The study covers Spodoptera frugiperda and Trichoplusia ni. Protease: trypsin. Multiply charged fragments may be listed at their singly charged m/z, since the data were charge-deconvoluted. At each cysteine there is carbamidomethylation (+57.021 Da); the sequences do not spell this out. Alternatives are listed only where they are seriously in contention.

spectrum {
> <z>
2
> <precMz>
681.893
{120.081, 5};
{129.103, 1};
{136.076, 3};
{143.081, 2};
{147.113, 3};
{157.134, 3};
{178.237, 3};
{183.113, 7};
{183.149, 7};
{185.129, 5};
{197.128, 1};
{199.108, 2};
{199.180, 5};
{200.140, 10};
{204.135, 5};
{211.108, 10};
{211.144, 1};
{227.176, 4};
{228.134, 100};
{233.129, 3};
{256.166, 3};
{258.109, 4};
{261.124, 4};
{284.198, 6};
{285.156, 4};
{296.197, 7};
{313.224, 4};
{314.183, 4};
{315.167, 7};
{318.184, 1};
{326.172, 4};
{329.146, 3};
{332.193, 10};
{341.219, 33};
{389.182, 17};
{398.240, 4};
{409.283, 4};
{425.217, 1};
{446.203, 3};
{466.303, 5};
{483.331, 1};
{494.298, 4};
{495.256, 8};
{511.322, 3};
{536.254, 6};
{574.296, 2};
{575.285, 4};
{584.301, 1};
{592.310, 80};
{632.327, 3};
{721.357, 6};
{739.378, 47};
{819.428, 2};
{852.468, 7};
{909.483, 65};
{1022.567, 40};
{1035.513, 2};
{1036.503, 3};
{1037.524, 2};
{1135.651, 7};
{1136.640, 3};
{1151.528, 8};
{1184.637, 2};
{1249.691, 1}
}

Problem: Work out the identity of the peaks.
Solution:
147.113  y1 +K
204.135  y2 +G
332.193  y3 +Q
495.256  y4 +Y
592.310  y5 +P
739.378  y6 +F
852.468  y7 +I
909.483  y8 +G
1022.567  y9 +L
1135.651  y10 +I
1249.691  y11 +N
228.134  b2 +LN
341.219  b3 +I
511.322  b5 +LG
129.103  y1-H2O
314.183  y3-H2O
315.167  y3-NH3
575.285  y5-NH3
211.108  b2-NH3
494.298  b5-NH3
200.140  a2
313.224  a3
483.331  a5
199.180  int. IL-CO
227.176  int. IL
233.129  int. PY-CO
261.124  int. PY
284.198  int. ILG
318.184  int. GIF
389.182  int. PYQ
398.240  int. NILG
446.203  int. PYQG
536.254  int. FPYQ
120.081  F immonium
136.076  Y immonium

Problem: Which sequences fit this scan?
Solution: LNILGIFPYQGK
Reliability: 99%

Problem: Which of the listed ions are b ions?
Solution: b2, b3 and b5.

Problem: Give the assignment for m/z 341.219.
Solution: The ion b3 accounts for m/z 341.219: the first 3 residues (LNI), charge 1+.